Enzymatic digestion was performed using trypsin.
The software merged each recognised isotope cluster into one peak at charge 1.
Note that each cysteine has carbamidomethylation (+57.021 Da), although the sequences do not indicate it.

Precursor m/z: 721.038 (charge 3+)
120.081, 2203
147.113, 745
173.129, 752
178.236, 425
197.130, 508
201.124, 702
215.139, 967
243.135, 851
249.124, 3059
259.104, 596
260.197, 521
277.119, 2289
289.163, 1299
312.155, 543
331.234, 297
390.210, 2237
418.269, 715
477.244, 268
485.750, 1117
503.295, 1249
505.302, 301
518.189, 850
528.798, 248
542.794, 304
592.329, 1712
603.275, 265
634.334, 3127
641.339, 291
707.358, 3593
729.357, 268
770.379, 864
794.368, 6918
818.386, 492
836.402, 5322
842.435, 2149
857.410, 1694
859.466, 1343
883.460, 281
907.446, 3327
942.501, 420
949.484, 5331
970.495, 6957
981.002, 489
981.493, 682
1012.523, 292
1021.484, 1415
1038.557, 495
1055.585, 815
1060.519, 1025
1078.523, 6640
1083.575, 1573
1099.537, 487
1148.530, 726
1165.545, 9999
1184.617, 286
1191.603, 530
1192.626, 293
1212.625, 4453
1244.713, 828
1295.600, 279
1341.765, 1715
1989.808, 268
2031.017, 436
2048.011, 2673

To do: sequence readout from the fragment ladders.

Charge 3+ and m/z 721.038 put the neutral mass of the precursor at 2160.092 Da.

We read the y series from the C-terminus, starting from water plus a proton (19.018):
y1 147.113: +128.095 = K
y2 260.197: +113.084 = L/I
y3 331.234: +71.037 = A
y4 418.269: +87.035 = S
y5 505.302: +87.033 = S
y6 592.329: +87.027 = S
y7 707.358: +115.029 = D
y8 836.402: +129.044 = E
y9 949.484: +113.082 = L/I
y10 1078.523: +129.039 = E
y11 1191.603: +113.080 = L/I
y? 2048.011: +856.408 = a gap, not read here
Spacing between the final y ion and MH+: 113.09 = L/I

b ladder from the N-terminus, baseline proton = 1.007:
b2 201.124: +200.117 = perhaps L/I + S, or T + V (order unknown)
b? 842.435: +641.311 = a gap, not read here
b? 970.495: +128.060 = Q
b? 1083.575: +113.080 = L/I
b? 1212.625: +129.050 = E

Joining the ladders at b 201.124 and y 2048.011: 87.03 = S

Result: LS[641.311 Da]QLELEDSSSALK, incomplete where a mass is shown. Mass does not tell L from I, so L stands for either.

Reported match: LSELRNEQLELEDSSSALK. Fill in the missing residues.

Gap 641.311 -> ELRNE (641.313)
The peptide's calculated mass is 2160.091 Da.

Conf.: 99%
Peak annotations: y1 at 147.113; y2 at 260.197; y3 at 331.234; y4 at 418.269; y5 at 505.302; y6 at 592.329; y7 at 707.358; y8 at 836.402; y9 at 949.484; y10 at 1078.523; y11 at 1191.603; y17^2 at 981.002; y18 at 2048.011; b2 at 201.124; b7 at 842.435; b8 at 970.495; b8^2 at 485.750; b9 at 1083.575; b10 at 1212.625; y8-H2O at 818.386; y10-H2O at 1060.519; y18-NH3 at 2031.017; b3-H2O at 312.155; b8-NH3^2 at 477.244; a2 at 173.129; a8 at 942.501; a9 at 1055.585; internal EL-CO at 215.139; internal EL at 243.135